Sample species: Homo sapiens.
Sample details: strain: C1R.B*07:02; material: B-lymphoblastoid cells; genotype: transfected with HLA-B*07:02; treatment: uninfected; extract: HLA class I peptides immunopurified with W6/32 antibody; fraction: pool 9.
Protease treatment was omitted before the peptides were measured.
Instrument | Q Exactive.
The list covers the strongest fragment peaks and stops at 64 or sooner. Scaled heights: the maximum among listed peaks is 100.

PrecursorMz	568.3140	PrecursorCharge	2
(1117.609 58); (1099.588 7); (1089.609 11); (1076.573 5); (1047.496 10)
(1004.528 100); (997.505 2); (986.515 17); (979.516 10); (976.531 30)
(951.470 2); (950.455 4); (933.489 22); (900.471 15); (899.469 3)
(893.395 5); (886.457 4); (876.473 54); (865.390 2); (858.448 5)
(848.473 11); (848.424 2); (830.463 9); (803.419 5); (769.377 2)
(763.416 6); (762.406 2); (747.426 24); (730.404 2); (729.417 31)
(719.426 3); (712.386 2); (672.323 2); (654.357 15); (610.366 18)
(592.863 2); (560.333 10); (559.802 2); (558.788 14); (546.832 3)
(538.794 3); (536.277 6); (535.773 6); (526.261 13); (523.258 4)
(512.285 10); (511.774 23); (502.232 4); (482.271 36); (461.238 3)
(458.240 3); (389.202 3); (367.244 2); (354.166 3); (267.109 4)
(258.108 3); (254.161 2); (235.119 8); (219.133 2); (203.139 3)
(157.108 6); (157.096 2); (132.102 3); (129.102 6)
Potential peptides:
1. RPLDKHEGAL, confident
PTMs: none
Elemental formula: C49H82N16O15
Theoretical neutral mass: 1134.6146 Da
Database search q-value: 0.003
Protein match: Programmed cell death 6-interacting protein (PDCD6IP, Q8WUM4)
Residues: 56-65
Precursor neutral mass: 1134.613 Da
Residues the ladder does not order: none
Annotation:
132.102 y1
203.139 y2
389.202 y4
526.261 y5
654.357 y6
769.377 y7
979.516 y9
254.161 b2
367.244 b3
482.271 b4
610.366 b5
747.426 b6
876.473 b7
933.489 b8
1004.528 b9
729.417 b6-H2O
730.404 b6-NH3
458.240 b8-H2O^2
986.515 b9-H2O
719.426 a6
848.473 a7
976.531 a9
559.802 prec-NH3^2
258.108 int EGA
267.109 int HE